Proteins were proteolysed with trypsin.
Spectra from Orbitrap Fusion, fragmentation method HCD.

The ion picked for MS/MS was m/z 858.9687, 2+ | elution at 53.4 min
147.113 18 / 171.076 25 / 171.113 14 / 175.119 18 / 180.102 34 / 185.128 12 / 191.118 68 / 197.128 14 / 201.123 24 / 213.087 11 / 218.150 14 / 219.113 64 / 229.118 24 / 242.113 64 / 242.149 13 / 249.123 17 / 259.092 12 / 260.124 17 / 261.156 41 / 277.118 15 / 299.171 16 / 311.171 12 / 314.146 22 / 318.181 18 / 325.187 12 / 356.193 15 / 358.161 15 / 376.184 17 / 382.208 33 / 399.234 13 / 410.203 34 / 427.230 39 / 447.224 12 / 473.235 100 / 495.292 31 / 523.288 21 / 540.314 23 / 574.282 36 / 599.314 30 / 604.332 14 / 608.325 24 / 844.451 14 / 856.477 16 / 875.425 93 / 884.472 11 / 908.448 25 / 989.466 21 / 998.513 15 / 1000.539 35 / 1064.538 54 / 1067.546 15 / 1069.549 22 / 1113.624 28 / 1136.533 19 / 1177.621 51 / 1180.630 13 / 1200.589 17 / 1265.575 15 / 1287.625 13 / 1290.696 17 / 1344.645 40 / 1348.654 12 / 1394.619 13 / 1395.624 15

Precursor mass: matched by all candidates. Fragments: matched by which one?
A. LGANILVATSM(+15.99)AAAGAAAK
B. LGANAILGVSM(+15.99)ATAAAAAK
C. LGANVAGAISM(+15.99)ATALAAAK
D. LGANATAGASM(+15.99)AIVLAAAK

LGANAILGVSM(+15.99)ATAAAAAK (B). b and y ions matched to peaks: 5 for A, 11 for B, 5 for C and 8 for D.

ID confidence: 99%
Interpreted peaks:
1064.538: y12
1177.621: y13
427.230: b5
1000.539: y12-CH4SO
410.203: b5-NH3
1113.624: y13-CH4SO
908.448: y10
201.123: y2-NH3
540.314: b6
314.146: int GANA
523.288: b6-NH3
147.113: y1
1290.696: y14
299.171: int NAI
356.193: b4
218.150: y2
844.451: y10-CH4SO
171.113: b2
242.149: b3
399.234: a5